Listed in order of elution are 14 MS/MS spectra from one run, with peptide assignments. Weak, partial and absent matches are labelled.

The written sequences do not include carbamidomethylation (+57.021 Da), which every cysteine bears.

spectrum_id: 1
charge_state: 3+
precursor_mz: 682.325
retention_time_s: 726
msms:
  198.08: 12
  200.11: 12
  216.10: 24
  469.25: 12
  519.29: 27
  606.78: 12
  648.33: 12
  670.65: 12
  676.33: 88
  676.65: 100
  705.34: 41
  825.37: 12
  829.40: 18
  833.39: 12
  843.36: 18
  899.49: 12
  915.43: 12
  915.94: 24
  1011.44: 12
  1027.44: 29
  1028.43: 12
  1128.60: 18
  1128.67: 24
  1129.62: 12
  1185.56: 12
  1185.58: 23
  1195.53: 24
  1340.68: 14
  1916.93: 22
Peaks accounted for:
519.29  y5
648.33  y6
705.34  y7
833.39  y8
1185.58  y12
829.40  y16^2+
915.43  y18^2+
1916.93  y19
216.10  b2
606.78  b12^2+
198.08  b2-H2O
843.36  b8-NH3
1027.44  b10-NH3
1195.53  b12-NH3
676.33  precursor-H2O^3+
676.65  precursor-NH3^3+
469.25  NTRP internal
915.94  y18^2+ isotope
Best hit: QSGDTNTRPSPAQGEAVSSR
Confidence in the match: 0.90
Explained intensity: 77%
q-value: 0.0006
Measured neutral mass: 2043.953 Da
Stretches of unproven order: G3-D4, T5-R8, P9-A12, A16-R20

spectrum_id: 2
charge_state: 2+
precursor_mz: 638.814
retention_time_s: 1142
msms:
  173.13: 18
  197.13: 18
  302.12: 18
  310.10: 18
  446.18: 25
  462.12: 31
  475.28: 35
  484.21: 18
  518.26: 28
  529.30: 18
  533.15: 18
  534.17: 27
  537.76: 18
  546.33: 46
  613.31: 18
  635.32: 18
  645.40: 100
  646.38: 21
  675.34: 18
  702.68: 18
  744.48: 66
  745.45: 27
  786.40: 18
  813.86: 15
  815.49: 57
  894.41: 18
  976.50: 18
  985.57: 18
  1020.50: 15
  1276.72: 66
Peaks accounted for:
475.28  y4
546.33  y5
645.40  y6
744.48  y7
815.49  y8
462.12  b4
533.15  b5
529.30  y5-NH3
Best hit: GEDCAVVASQLK
Confidence in the match: 0.90
Explained intensity: 44%
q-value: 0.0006
Measured neutral mass: 1275.613 Da
Stretches of unproven order: G1-C4, S9-K12

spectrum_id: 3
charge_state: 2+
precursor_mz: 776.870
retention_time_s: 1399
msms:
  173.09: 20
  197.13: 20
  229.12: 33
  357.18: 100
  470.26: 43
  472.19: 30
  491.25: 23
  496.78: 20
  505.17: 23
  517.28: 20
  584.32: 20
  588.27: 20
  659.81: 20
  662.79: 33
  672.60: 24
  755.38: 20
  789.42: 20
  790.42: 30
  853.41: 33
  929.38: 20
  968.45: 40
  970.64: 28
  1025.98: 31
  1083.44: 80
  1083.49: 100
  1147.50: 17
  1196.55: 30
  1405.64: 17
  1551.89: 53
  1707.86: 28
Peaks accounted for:
853.41  y7
968.45  y8
1083.44  y9
1196.55  y10
662.79  y11^2+
229.12  b2
357.18  b3
470.26  b4
789.42  y7-CH4SO
Best hit: LDQIDDPM(ox)FVSEK
Confidence in the match: 0.90
Explained intensity: 41%
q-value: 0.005
Measured neutral mass: 1551.725 Da
Stretches of unproven order: L1-D2, P7-K13

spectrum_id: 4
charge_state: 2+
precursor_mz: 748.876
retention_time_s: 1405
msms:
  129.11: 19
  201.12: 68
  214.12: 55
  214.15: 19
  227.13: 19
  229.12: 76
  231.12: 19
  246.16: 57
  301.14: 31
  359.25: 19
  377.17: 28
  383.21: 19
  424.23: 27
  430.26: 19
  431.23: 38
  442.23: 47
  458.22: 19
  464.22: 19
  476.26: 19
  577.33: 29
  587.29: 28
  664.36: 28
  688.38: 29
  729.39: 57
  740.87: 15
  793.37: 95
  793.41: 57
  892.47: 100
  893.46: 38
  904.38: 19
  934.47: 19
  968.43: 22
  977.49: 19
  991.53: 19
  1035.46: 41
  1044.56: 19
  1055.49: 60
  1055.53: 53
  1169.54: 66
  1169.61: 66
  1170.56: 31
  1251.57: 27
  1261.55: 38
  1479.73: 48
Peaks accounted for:
246.16  y2
359.25  y3
577.33  y5
664.36  y6
793.37  y7
892.47  y8
1055.53  y9
1169.54  y10
229.12  b2
442.23  b4
1251.57  b11
729.39  y7-CH4SO
991.53  y9-CH4SO
424.23  b4-H2O
587.29  b5-H2O
201.12  a2
214.12  VN internal
476.26  VVNY internal
129.11  R immonium
Best hit: EVVNYVESM(ox)AIAR
Confidence in the match: 0.99
Explained intensity: 54%
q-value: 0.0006
Measured neutral mass: 1495.737 Da
Stretches of unproven order: E1-V2, M9-A10, A12-R13

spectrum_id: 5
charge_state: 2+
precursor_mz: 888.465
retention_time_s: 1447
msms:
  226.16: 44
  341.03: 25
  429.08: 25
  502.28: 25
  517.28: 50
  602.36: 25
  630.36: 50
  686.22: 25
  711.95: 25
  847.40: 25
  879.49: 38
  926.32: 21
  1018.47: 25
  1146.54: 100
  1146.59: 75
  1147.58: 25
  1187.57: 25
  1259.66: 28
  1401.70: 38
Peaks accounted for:
1146.59  y10
1259.66  y11
517.28  b5
630.36  b6
1401.70  b13
602.36  a6
1147.58  y10 isotope
Best hit: KPGAYLPGPYEEVVEK
Confidence in the match: 0.60
Measured neutral mass: 1774.915 Da

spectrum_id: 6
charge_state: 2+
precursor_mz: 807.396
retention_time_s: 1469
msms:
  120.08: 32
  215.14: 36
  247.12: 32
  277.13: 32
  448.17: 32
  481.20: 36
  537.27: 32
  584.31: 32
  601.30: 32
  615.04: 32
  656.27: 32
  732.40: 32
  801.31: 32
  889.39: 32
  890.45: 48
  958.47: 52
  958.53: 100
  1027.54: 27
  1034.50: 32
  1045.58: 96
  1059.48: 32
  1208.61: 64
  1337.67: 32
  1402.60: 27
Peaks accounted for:
732.40  y7
958.53  y9
1045.58  y10
1208.61  y11
1337.67  y12
277.13  b2
656.27  b5
1027.54  y10-H2O
215.14  TI internal
120.08  F immonium
Best hit: FEEYSPELNTISGK
Confidence in the match: 0.90
Explained intensity: 50%
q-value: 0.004
Measured neutral mass: 1612.777 Da
Stretches of unproven order: F1-E2, P6-E7, L8-K14

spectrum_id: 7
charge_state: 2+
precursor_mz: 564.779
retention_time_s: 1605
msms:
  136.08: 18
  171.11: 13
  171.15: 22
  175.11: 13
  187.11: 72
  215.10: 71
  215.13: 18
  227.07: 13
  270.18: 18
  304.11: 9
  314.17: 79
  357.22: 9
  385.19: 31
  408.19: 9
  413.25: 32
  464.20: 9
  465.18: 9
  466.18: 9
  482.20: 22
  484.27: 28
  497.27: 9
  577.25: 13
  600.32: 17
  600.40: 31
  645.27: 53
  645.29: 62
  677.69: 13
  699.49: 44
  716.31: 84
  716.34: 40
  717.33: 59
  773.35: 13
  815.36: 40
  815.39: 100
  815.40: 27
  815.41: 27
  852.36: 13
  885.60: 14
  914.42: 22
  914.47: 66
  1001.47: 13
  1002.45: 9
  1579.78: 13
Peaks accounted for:
175.11  y1
482.20  y3
645.29  y4
716.31  y5
815.39  y6
408.19  y6^2+
914.47  y7
215.10  b2
314.17  b3
413.25  b4
484.27  b5
464.20  y3-H2O
465.18  y3-NH3
187.11  a2
171.11  VA internal
270.18  VVA internal
Best hit: DVVVAYFCR
Confidence in the match: 0.99
Explained intensity: 53%
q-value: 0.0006
Measured neutral mass: 1127.543 Da
Stretches of unproven order: D1-V2, F7-C8

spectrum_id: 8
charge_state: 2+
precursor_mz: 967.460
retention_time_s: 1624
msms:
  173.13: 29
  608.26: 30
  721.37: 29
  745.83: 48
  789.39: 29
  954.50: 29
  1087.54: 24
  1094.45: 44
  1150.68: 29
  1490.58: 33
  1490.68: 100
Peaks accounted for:
608.26  y5
1094.45  y9
1490.68  y13
745.83  y13^2+
954.50  b10
173.13  a2
Best hit: SIGVSPEAVNCVICTDGR
Confidence in the match: 0.60
Measured neutral mass: 1932.905 Da

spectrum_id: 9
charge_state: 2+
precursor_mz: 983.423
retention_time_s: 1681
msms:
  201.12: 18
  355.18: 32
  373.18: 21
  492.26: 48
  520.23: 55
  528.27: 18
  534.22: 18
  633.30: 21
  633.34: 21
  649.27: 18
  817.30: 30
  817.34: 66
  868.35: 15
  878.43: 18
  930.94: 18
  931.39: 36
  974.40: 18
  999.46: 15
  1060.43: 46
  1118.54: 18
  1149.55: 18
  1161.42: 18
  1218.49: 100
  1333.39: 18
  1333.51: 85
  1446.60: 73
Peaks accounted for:
534.22  y4
649.27  y5
817.34  y7
931.39  y8
1060.43  y9
1161.42  y10
1218.49  y11
1333.51  y12
1446.60  y13
373.18  b4
520.23  b5
633.34  b6
1149.55  b11
355.18  b4-H2O
201.12  a2
492.26  a5
974.40  precursor-H2O^2+
Best hit: DLSGFIDGTENPADEDDR
Confidence in the match: 0.99
Explained intensity: 80%
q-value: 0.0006
Measured neutral mass: 1964.831 Da
Stretches of unproven order: D1-G4, P12-A13, E15-R18

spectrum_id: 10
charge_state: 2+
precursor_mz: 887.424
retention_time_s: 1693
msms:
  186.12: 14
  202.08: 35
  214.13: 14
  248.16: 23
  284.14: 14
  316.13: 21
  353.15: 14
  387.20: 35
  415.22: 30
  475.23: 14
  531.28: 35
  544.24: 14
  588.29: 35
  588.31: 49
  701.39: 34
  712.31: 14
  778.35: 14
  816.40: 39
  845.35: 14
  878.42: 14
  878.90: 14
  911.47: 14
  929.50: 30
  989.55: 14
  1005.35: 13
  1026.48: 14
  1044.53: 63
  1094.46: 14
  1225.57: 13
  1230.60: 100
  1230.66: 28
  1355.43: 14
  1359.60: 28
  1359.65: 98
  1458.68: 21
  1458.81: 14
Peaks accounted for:
248.16  y2
531.28  y5
588.29  y6
701.39  y7
816.40  y8
929.50  y9
1044.53  y10
1230.60  y11
1359.65  y12
1458.68  y13
202.08  b2
316.13  b3
544.24  b5
845.35  b7
911.47  y9-H2O
1026.48  y10-H2O
778.35  y14-NH3^2+
712.31  b6-H2O
1225.57  b11-H2O
878.42  precursor-H2O^2+
878.90  precursor-NH3^2+
Best hit: SNNVEWDLDLGPGETK
Confidence in the match: 0.99
Explained intensity: 68%
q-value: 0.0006
Measured neutral mass: 1772.833 Da
Stretches of unproven order: S1-N2, P12-E14, T15-K16

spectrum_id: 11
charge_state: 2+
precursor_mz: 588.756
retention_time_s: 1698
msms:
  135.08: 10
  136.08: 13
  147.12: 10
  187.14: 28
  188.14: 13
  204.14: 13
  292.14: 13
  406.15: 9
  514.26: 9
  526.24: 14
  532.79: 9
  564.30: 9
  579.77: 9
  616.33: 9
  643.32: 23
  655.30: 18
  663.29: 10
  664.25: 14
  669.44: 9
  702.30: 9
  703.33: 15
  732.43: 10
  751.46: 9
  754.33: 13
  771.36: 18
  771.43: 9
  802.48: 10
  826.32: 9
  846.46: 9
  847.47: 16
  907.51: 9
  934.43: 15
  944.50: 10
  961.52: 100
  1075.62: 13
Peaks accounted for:
147.12  y1
204.14  y2
514.26  y4
643.32  y5
771.36  y6
934.43  y7
406.15  b3
826.32  b6
754.33  y6-NH3
579.77  precursor-H2O^2+
136.08  Y immonium
Best hit: (pyro)-QMYQEYFGK
Confidence in the match: 0.99
Explained intensity: 27%
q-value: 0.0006
Measured neutral mass: 1175.497 Da
Stretches of unproven order: Q1-M2

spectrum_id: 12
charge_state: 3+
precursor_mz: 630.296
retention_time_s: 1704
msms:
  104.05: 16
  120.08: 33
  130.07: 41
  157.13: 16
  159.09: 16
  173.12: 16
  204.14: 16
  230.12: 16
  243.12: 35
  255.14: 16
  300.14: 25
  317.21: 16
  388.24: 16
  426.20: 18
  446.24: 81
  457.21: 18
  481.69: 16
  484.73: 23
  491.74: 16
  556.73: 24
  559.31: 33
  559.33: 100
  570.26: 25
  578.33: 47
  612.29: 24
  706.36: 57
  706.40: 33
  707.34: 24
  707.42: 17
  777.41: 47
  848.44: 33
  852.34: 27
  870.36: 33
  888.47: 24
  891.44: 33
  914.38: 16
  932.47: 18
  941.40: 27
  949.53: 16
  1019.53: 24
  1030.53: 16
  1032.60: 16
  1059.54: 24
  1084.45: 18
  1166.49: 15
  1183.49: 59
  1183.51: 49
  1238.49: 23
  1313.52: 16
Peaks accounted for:
446.24  y4
559.33  y5
706.40  y6
777.41  y7
1019.53  y10
870.36  b7
941.40  b8
556.73  b10^2+
1183.49  b11
852.34  b7-H2O
1166.49  b11-NH3
1313.52  b12-NH3
104.05  M immonium
Best hit: MAHNWTEAGNAFLEAAR
Confidence in the match: 0.90
Explained intensity: 37%
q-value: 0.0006
Measured neutral mass: 1887.866 Da
Stretches of unproven order: M1-E7, G9-N10, E14-R17

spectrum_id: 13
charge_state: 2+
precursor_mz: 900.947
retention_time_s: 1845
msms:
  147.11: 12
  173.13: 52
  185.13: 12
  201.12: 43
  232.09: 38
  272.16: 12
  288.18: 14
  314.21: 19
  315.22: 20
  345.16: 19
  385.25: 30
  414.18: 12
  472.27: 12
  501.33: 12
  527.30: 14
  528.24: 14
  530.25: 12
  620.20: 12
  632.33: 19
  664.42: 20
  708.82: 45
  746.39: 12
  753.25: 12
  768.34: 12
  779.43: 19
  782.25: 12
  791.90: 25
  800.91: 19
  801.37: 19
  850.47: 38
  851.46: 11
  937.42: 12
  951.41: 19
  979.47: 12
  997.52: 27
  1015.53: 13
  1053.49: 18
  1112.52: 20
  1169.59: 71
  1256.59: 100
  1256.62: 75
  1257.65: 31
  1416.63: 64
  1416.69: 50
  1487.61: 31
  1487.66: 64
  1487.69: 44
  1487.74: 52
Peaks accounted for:
147.11  y1
501.33  y4
664.42  y5
779.43  y6
850.47  y7
997.52  y8
1169.59  y10
1256.62  y11
1416.63  y12
708.82  y12^2+
1487.69  y13
800.91  y14^2+
201.12  b2
314.21  b3
385.25  b4
632.33  b6
951.41  b9
791.90  y14-H2O^2+
173.13  a2
185.13  LA internal
345.16  LAC internal
851.46  y7 isotope
1257.65  y11 isotope
Best hit: TVLACSGDFADYQLLK
Confidence in the match: 0.99
Explained intensity: 55%
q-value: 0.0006
Measured neutral mass: 1799.879 Da
Stretches of unproven order: T1-V2, G7-D8, Q13-L15

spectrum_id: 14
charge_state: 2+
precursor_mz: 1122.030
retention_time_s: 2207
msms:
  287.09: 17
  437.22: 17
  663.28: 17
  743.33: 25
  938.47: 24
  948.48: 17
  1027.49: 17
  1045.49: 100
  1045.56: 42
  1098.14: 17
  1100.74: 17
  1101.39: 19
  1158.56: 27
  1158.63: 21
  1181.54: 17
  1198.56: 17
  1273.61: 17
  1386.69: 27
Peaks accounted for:
1045.49  y9
1158.56  y10
1273.61  y11
1386.69  y12
743.33  b7
1198.56  b11
1027.49  y9-H2O
1181.54  b11-NH3
287.09  DGN internal
Best hit: ELDDGNVNLDIPEDVMEAVR
Confidence in the match: 0.90
Explained intensity: 58%
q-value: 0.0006
Measured neutral mass: 2242.045 Da
Stretches of unproven order: E1-V7, P12-R20

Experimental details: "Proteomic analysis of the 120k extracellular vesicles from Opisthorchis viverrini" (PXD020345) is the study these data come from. Sample: Opisthorchis viverrini. Sample conditions: material: 120k extracellular vesicles from adult worm excretory/secretory products; medium: RPMI 1640 with 1% glucose; extract: intravesicular cargo proteins (sonication release); fraction: gel slice 4. Digestion of the proteins employed trypsin. The instrument in this experiment was TripleTOF 6600.